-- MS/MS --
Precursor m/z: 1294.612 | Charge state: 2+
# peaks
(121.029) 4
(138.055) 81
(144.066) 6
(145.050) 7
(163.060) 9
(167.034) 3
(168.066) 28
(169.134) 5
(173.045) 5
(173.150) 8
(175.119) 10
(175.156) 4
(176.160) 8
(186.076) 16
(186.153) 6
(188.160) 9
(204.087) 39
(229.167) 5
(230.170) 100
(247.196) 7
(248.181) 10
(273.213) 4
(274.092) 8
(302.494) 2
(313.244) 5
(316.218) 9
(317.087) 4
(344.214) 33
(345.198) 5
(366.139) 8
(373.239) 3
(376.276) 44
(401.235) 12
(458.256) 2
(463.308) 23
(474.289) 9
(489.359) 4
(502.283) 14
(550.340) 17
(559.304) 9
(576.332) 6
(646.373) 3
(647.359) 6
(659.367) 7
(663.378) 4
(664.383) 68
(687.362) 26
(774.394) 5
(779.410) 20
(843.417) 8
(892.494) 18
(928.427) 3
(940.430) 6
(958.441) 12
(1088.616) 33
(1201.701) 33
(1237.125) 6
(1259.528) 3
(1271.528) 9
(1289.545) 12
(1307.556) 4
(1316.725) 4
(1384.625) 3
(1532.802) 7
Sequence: [TMT6plex]-NGTGQSS[Phospho]DSEDLPVLDNSSK[TMT6plex]
Confidence: 90%
Alternatives: [TMT6plex]-NGTGQS[Phospho]SDSEDLPVLDNSSK[TMT6plex] - 5%
The fragments leave the site open.
Modified residues: a TMT 6/10/11-plex tag on the N-terminus, phosphorylation on S7 and a TMT 6/10/11-plex tag on K20
Elemental formula: C97[13C]8H173N26[15N]2O45P
Bond coverage: 16 of 19
Source protein: AT-rich interactive domain-containing protein 4A (ARID4A, P29374)
Location: 1103-1122
Protein's organism: Homo sapiens
Fragment assignments for the leading candidate: 376.276 y1 | 463.308 y2 | 550.340 y3 | 664.383 y4 | 779.410 y5 | 892.494 y6 | 1088.616 y8 | 1201.701 y9 | 1316.725 y10 | 1532.802 y12 | 344.214 b1 | 401.235 b2 | 502.283 b3 | 559.304 b4 | 687.362 b5 | 774.394 b6 | 646.373 y4-H2O | 647.359 y4-NH3 | 843.417 b7-H3PO4 | 958.441 b8-H3PO4 | 1289.545 b11-H3PO4 | 316.218 a1 | 373.239 a2 | 474.289 a3 | 659.367 a5 | 230.170 cleaved tag

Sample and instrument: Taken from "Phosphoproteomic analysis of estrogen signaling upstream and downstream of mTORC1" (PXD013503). Sample: Homo sapiens. Recorded for this sample: strain: MCF-7; material: cells; mixed conditions: estrogen; estrogen plus rapamycin. Acquisition was done on Q Exactive.